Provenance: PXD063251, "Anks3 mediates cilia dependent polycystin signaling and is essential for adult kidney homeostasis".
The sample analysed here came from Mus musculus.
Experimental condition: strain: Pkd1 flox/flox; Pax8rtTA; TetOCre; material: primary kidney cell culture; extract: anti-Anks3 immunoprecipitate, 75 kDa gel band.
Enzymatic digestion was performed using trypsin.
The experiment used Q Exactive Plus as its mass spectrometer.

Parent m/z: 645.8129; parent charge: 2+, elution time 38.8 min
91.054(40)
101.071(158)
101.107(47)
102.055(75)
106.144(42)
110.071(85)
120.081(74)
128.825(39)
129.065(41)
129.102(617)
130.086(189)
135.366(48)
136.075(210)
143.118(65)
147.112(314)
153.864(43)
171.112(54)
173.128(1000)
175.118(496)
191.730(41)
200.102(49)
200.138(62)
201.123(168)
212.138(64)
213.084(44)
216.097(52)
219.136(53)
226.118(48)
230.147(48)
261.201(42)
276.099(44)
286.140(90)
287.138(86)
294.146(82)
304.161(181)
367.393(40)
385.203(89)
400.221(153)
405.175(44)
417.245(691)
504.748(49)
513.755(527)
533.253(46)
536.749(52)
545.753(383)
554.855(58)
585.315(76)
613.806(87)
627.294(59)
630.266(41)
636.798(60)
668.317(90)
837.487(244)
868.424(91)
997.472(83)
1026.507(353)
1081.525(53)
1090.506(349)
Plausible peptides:
1) SIPMRPADEM(ox)K: near certain
Modifications: oxidation on M10; Formula: C53H91N15O18S2; Intensity explained: 52%; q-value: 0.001; Protein's organism: Mus musculus
Fragment annotation:
173.128	a(2)
129.102	y(1)-H2O
513.755	y(9)-CH4SO++
545.753	y(9)++
1090.506	y(9)
147.112	y(1)
130.086	y(1)-NH3
201.123	b(2)
868.424	b(8)
668.317	int(PMRPAD)
385.203	int(PMR)
997.472	b(9)
294.146	y(2)
585.315	b(5)
102.055	imm(E)
636.798	parent-H2O++
536.749	y(9)-H2O++
230.147	y(2)-CH4SO
101.107	imm(K)
405.175	y(3)-H2O